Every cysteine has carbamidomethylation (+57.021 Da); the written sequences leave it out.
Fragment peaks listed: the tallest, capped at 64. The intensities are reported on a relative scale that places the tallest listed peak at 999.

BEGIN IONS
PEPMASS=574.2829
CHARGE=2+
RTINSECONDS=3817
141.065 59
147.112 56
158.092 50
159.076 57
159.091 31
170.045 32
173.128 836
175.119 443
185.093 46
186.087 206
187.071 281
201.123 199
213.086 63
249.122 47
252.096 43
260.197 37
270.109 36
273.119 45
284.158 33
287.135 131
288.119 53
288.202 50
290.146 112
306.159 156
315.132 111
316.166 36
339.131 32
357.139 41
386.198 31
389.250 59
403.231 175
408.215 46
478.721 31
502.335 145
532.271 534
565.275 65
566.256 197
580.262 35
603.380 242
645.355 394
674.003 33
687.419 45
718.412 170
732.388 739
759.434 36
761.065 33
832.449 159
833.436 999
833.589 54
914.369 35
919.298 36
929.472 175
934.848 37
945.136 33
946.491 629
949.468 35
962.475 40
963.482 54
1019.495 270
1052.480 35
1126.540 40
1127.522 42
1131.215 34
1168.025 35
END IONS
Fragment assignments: 158.092 = a3, 159.076 = internal-GE-CO, 175.119 = y1, 186.087 = b3, 187.071 = internal-GE, 270.109 = internal-GET-H2O, 273.119 = y2-NH3, 287.135 = a4, 288.119 = internal-GET, 290.146 = y2, 315.132 = b4, 386.198 = y3-NH3, 403.231 = y3, 408.215 = y7-H2O^2, 532.271 = y4, 565.275 = precursor-H2O^2, 645.355 = y5, 732.388 = y6, 833.436 = y7, 962.475 = y8, 1019.495 = y9
Best hit: GAGETSIELDR
Estimated confidence: 0.99
Modified residues: none
Precursor mass error: -0.4 ppm
Matched intensity: 53%
Backbone bonds with an ion: 9 of 10
Protein match: GTPase HflX (hflX, A0A1Z3N5G3)
Location: 210-220
Order not shown by the fragments: G1-A2
Probable co-eluting peptide: TVNNDTLTIR/2 at m/z 573.81, with 201.123 = b2, 288.202 = y2, 389.250 = y3, 502.335 = y4, 603.380 = y5, 718.412 = y6, 832.449 = y7, 946.491 = y8

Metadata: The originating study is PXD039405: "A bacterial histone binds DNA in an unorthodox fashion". Conditions of this sample: organism: Bdellovibrio bacteriovorus; material: cells; extract: whole cell extract; method: Q Exactive, HCD, 120 min gradient. Proteins were digested with trypsin. Dissociation method: HCD.